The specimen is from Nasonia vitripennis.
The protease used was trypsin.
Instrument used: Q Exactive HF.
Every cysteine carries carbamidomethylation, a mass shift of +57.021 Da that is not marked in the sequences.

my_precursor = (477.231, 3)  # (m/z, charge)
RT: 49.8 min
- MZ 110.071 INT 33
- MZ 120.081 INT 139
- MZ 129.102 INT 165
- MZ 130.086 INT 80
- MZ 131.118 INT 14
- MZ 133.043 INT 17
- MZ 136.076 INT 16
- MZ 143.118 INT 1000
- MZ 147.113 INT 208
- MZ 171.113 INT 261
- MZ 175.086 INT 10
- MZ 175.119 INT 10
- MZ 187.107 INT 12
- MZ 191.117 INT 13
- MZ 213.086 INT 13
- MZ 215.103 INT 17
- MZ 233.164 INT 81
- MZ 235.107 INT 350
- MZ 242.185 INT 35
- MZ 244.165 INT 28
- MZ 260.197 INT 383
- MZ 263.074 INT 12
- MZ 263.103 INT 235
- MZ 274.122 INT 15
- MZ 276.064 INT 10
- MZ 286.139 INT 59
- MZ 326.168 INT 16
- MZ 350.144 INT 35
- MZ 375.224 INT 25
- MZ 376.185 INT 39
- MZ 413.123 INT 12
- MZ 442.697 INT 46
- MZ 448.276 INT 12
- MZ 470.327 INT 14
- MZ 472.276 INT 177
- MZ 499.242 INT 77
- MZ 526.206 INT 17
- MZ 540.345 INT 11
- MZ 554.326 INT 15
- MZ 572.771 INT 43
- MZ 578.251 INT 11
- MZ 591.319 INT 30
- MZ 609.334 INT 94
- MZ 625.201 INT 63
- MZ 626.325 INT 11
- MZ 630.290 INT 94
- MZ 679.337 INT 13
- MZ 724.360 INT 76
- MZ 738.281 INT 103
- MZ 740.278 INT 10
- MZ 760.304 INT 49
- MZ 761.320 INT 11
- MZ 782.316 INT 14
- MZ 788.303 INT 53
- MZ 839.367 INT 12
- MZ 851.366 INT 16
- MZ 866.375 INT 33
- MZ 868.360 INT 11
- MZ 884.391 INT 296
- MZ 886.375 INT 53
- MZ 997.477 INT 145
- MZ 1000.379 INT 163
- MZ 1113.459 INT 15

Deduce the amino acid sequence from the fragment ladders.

The neutral mass calculated from the precursor m/z 477.231 and charge 3+ is 1428.671 Da.

For the y series, read from the C-terminus and start from water plus a proton (19.018):
y1 147.113: +128.095 = K
y2 260.197: +113.084 = L/I
y3 375.224: +115.027 = D
y4 472.276: +97.052 = P
y5 609.334: +137.058 = H
y6 724.360: +115.026 = D
y7 884.391: +160.031 = C(+57.02)
y8 997.477: +113.086 = L/I
From the last y ion to the intact peptide (MH+): 432.20 = residues not identified by this step

Take a proton (1.007) as the start and read the b series from the N-terminus:
b2 171.113: +170.106 = a gap consistent with A + V, or G + L/I
b3 286.139: +115.026 = D

From b 286.139, y 997.477 and the neutral mass: 147.07 = F

Putting the steps together: <gap 170.106>DFLCDHPDLK. This is not a full sequence. Each L may be isoleucine.

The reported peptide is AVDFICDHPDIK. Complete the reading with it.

170.106 Da is AV, whose residues add up to 170.106.
Calculated mass 1428.671 Da; observed 1428.671 Da.

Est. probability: 99%
Fragment annotation:
143.118 → a2
260.197 → y2
235.107 → DF-CO internal
884.391 → y7
171.113 → b2
263.103 → DF internal
147.113 → y1
472.276 → y4
129.102 → y1-H2O
997.477 → y8
120.081 → immonium F
609.334 → y5
630.290 → y10 2+
130.086 → y1-NH3
499.242 → y8 2+
724.360 → y6
286.139 → b3
442.697 → y7 2+
572.771 → y9 2+
376.185 → DFI internal
350.144 → DHP internal
242.185 → y2-H2O
110.071 → immonium H
866.375 → y7-H2O
591.319 → y5-H2O
375.224 → y3
526.206 → ICDH internal
133.043 → immonium C(cam)
215.103 → VD internal
326.168 → PDI internal
274.122 → IC internal
213.086 → PD internal
413.123 → CDH internal
187.107 → VD-CO internal
276.064 → CD internal